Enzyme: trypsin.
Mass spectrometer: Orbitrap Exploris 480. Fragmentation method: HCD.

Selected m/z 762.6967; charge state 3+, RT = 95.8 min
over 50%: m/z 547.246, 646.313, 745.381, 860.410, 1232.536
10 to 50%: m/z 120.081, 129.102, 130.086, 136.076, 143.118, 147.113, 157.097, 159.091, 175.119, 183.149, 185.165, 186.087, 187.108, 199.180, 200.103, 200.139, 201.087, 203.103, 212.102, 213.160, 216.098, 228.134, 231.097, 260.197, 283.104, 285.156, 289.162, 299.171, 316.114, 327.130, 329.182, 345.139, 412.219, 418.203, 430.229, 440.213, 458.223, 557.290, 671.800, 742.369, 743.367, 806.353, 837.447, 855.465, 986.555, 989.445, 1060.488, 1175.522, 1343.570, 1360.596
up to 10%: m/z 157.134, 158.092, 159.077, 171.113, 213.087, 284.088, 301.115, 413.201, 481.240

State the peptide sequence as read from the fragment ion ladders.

A precursor at m/z 762.6967 with charge 3+ means a neutral mass of 2285.068 Da.

Start at 19.018 (water plus a proton) and follow the y series from the C-terminus:
y1 175.119: +156.101 = R
y? 289.162: +114.043 = a gap consistent with N, or G + G
y? 418.203: +129.041 = E
y? 547.246: +129.043 = E
y? 646.313: +99.067 = V
y? 745.381: +99.068 = V
y? 860.410: +115.029 = D
y? 989.445: +129.035 = E
y? 1060.488: +71.043 = A
y? 1175.522: +115.034 = D
y? 1232.536: +57.014 = G
y? 1360.596: +128.060 = Q
What is left from the last y ion to MH+: 925.48 = an unresolved gap

b series, read from the N-terminus, beginning at a proton (1.007):
b2 231.097: +230.090 = a gap that fits E + T, or M + V (order open)
b3 345.139: +114.042 = N
b4 458.223: +113.084 = L/I
b5 557.290: +99.067 = V
b7 742.369: +185.079 = a gap that fits A + N, or G + Q (order open)

From b 742.369, y 1360.596 and the neutral mass: 184.12 = a gap that fits A + L/I (order open)

Together the steps give (230.090 Da)NLV(185.079 Da)(184.12 Da)QGDAEDVVEE(114.043 Da)R, with each open stretch written as its mass. Mass does not tell L from I, so L stands for either.

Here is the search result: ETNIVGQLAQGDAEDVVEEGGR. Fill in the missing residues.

ET weighs 230.090, for the gap of 230.090.
GQ weighs 185.080, for the gap of 185.079.
LA weighs 184.121, for the gap of 184.12.
GG weighs 114.043, for the gap of 114.043.
Peptide mass: 2285.077 Da (calculated).

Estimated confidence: confident
Identified fragments:
- 129.102: internal VG-CO
- 157.097: internal VG
- 158.092: y1-NH3
- 175.119: y1
- 185.165: internal IV-CO
- 186.087: internal GQ
- 200.103: internal AQ
- 200.139: internal NI-CO
- 201.087: internal AE
- 203.103: a2
- 213.087: b2-H2O
- 213.160: internal IV
- 216.098: internal TN
- 228.134: internal NI
- 231.097: b2
- 285.156: internal VGQ
- 289.162: y3
- 299.171: internal GQL
- 301.115: internal QGD
- 316.114: internal DAE
- 327.130: b3-H2O
- 329.182: internal TNI
- 345.139: b3
- 418.203: y4
- 430.229: a4
- 440.213: b4-H2O
- 458.223: b4
- 547.246: y5
- 557.290: b5
- 646.313: y6
- 671.800: y13-H2O 2+
- 742.369: b7
- 745.381: y7
- 837.447: b8-H2O
- 860.410: y8
- 989.445: y9
- 1060.488: y10
- 1175.522: y11
- 1232.536: y12
- 1343.570: y13-NH3
- 1360.596: y13